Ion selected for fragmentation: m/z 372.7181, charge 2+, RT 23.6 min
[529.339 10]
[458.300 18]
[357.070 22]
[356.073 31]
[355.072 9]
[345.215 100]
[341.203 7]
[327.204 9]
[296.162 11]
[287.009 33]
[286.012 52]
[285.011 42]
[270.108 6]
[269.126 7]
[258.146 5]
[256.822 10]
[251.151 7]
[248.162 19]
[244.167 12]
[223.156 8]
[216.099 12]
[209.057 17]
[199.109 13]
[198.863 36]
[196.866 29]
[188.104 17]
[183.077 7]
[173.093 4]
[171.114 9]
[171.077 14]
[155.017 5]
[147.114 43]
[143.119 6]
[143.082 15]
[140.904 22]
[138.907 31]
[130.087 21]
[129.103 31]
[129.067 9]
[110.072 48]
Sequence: NTAIPTK (confidence 0.99)
Mods: none | Explained intensity: 36% | Taxon: Candida albicans
Marked peaks: 345.215 (y3) | 147.114 (y1) | 129.103 (y1-H2O) | 130.087 (y1-NH3) | 248.162 (y2) | 458.300 (y4) | 188.104 (a2) | 216.099 (b2) | 529.339 (y5) | 327.204 (y3-H2O) | 269.126 (b3-H2O) | 270.108 (b3-NH3)

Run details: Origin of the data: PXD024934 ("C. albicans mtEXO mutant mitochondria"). The sample comes from Candida albicans. Experimental condition: material: isolated mitochondria; extract: FASP trypsin digest. The enzyme used for digestion was trypsin. Precursors were fragmented using HCD; instrument: LTQ Orbitrap Elite.